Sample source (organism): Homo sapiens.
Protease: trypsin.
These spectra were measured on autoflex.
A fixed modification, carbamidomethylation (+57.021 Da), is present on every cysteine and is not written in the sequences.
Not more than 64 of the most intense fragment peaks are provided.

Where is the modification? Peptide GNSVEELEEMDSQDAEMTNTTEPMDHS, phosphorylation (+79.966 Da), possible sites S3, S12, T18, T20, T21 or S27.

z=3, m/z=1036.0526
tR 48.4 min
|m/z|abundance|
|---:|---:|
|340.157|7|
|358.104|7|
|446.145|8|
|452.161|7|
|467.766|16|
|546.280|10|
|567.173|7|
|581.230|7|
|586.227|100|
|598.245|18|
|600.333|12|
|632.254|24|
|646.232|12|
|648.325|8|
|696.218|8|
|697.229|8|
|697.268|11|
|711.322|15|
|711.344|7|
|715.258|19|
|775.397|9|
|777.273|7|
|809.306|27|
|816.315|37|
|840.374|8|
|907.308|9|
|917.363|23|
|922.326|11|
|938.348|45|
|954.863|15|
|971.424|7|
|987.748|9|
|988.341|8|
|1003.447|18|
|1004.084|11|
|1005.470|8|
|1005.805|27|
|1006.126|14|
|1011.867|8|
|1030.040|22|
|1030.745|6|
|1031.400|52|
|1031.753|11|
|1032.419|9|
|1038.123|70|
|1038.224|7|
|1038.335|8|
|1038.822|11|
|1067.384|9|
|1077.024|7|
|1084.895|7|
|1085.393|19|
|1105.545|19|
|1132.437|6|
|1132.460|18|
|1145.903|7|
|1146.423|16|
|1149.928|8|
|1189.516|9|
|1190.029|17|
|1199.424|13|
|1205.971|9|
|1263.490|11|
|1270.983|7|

Answer: S3 (GNS(ph)VEELEEMDSQDAEMTNTTEPMDHS). Fits S3, not S12: b(7) at 809.306, b(8) at 938.348 and y(17)++ at 954.863. Fits S3, not T18: y(11)++ at 632.254, b(7) at 809.306 and b(8) at 938.348. Judged by b(7) at 809.306, b(8) at 938.348 and y(9) at 1031.400, the fit is to S3 and not to T20.

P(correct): 99%
Explained peaks: 340.16: b(4)-H3PO4; 567.17: b(5); 586.23: y(5); 598.25: b(6)-H3PO4; 632.25: y(11)++; 696.22: b(6); 697.27: y(6)-H2O; 711.32: b(7)-H3PO4; 715.26: y(6); 809.31: b(7); 816.32: y(7); 840.37: b(8)-H3PO4; 917.36: y(8); 938.35: b(8); 954.86: y(17)++; 1011.87: y(18)-NH3++; 1030.04: parent-H2O+++; 1031.40: y(9); 1067.38: b(9); 1084.90: y(19)++; 1132.46: y(10); 1205.97: y(21)++; 1263.49: y(11)